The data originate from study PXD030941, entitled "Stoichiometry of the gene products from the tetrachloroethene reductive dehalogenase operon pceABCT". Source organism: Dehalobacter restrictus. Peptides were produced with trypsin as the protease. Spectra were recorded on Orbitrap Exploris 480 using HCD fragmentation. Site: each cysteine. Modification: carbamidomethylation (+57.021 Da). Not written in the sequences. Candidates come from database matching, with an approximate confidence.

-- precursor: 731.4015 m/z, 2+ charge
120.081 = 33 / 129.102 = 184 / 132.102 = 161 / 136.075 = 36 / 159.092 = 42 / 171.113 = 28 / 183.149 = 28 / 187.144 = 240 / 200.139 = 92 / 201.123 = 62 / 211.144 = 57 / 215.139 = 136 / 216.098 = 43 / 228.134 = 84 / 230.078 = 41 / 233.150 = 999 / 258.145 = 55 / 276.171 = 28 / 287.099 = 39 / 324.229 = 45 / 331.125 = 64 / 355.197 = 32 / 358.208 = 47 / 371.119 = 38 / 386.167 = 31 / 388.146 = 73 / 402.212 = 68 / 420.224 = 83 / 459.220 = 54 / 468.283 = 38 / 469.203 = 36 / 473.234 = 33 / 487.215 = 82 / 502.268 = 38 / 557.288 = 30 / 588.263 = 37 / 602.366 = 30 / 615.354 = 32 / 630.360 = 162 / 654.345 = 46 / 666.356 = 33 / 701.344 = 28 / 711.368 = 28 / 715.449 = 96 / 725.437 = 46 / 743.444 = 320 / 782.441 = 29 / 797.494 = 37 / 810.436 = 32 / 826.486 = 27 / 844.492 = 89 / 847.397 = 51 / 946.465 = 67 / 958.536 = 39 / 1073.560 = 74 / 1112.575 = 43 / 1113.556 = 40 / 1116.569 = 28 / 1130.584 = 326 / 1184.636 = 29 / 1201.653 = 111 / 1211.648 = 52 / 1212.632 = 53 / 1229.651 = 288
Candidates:
* KFGSPLITNDGVTI | confident, 99%
Modified residues: none
Molecular formula: C66H108N16O21
Mass error: +0.7 ppm
Intensity explained: 72%
Bonds covered: 10 of 13
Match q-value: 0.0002
Protein's organism: Dehalobacter restrictus
Precursor neutral mass: 1460.788 Da
Peptide ends: one end was not made by the enzyme
Stretches of unproven order: K1-F2, G3-S4, P5-L6
Annotation:
132.102 → y1
233.150 → y2
276.171 → b2
420.224 → b4
630.360 → b6
743.444 → b7
844.492 → b8
958.536 → b9
1073.560 → b10
1130.584 → b11
1229.651 → b12
215.139 → y2-H2O
701.344 → y7-H2O
402.212 → b4-H2O
725.437 → b7-H2O
826.486 → b8-H2O
1112.575 → b11-H2O
1113.556 → b11-NH3
1211.648 → b12-H2O
1212.632 → b12-NH3
602.366 → a6
715.449 → a7
1201.653 → a12
183.149 → internal PL-CO
201.123 → internal VT
211.144 → internal PL
216.098 → internal TN
230.078 → internal ND
258.145 → internal GVT
287.099 → internal NDG
324.229 → internal PLI
331.125 → internal TND
355.197 → internal GSPL
386.167 → internal NDGV
388.146 → internal TNDG
654.345 → internal PLITND
120.081 → imm. F